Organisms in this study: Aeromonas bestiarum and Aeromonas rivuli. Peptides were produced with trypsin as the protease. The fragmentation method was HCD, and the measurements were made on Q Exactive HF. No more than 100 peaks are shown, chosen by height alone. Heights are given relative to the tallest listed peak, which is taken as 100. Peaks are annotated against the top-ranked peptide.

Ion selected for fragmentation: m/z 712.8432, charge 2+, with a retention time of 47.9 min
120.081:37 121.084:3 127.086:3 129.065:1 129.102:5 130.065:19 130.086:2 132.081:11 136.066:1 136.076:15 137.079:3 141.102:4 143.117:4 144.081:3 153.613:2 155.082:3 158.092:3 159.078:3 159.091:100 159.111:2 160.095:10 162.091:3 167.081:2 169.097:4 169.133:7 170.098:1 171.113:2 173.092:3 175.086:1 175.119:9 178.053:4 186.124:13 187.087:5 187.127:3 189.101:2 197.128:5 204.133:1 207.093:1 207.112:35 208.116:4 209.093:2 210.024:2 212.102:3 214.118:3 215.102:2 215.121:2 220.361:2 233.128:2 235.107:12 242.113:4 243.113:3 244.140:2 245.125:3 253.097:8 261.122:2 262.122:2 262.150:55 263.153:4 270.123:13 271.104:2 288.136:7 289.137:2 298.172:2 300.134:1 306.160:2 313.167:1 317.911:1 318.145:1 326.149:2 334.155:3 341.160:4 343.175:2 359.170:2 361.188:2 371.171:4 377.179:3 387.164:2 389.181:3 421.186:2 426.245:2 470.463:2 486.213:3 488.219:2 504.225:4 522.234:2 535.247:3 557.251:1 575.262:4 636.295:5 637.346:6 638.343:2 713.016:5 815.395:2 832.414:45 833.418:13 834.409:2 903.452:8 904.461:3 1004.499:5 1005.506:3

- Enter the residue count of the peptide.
  Residues: 13.

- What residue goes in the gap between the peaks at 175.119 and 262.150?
  Spacing 87.031 -> serine (S), residue mass 87.032.

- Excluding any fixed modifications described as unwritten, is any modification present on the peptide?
  No modifications to list.

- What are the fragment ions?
  175.119	y(1)
262.150	y(2)
377.179	y(3)
535.247	y(5)
636.295	y(6)
832.414	y(8)
903.452	y(9)
1004.499	y(10)
235.107	b(2)
421.186	b(3)
522.234	b(4)
158.092	y(1)-NH3
244.140	y(2)-H2O
245.125	y(2)-NH3
359.170	y(3)-H2O
815.395	y(8)-NH3
504.225	b(4)-H2O
575.262	b(5)-H2O
207.112	a(2)
141.102	int AP-CO
155.082	int TA-H2O
169.097	int AP
169.133	int PV-CO
173.092	int TA
197.128	int PV
270.123	int WT-H2O
288.136	int WT
306.160	int FW-CO
334.155	int FW
120.081	immonium F
159.091	immonium W
121.084	immonium F iso1
160.095	immonium W iso1
170.098	int AP iso1
208.116	a(2) iso1
263.153	y(2) iso1
289.137	int WT iso1
833.418	y(8) iso1
904.461	y(9) iso1
1005.506	y(10) iso1

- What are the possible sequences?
  SFWTAPVTGTDSR
Probability correct: 99%
Alternative assignments: nothing close